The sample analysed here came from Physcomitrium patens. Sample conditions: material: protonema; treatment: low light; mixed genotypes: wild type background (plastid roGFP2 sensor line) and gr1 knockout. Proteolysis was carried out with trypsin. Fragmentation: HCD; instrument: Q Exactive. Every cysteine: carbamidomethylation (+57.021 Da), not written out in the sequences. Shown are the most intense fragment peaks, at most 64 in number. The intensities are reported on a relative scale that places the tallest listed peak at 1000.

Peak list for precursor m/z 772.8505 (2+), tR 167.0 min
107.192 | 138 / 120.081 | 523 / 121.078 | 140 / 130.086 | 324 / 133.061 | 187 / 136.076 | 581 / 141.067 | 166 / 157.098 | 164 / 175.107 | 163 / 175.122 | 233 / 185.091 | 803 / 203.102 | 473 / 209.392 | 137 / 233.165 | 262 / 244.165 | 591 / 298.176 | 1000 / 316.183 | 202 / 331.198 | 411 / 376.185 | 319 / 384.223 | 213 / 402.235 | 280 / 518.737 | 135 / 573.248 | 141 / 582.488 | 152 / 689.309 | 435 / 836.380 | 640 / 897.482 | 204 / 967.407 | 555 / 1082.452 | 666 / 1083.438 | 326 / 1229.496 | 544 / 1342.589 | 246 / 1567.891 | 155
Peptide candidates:
1) TTLFDMFGDDASPK: near certain
Modified residues: none | Calculated mass: 1543.6865 Da | Cleavages seen: 9 of 13 | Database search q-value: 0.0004
Interpreted peaks: [(120.081, "F immonium"), (130.086, "y1-NH3"), (175.107, "a2"), (185.091, "b2-H2O"), (203.102, "b2"), (244.165, "y2"), (298.176, "b3-H2O"), (316.183, "b3"), (331.198, "y3"), (376.185, "internal-LFD"), (384.223, "y4-H2O"), (402.235, "y4"), (689.309, "y7"), (836.380, "y8"), (967.407, "y9"), (1082.452, "y10"), (1229.496, "y11"), (1342.589, "y12")]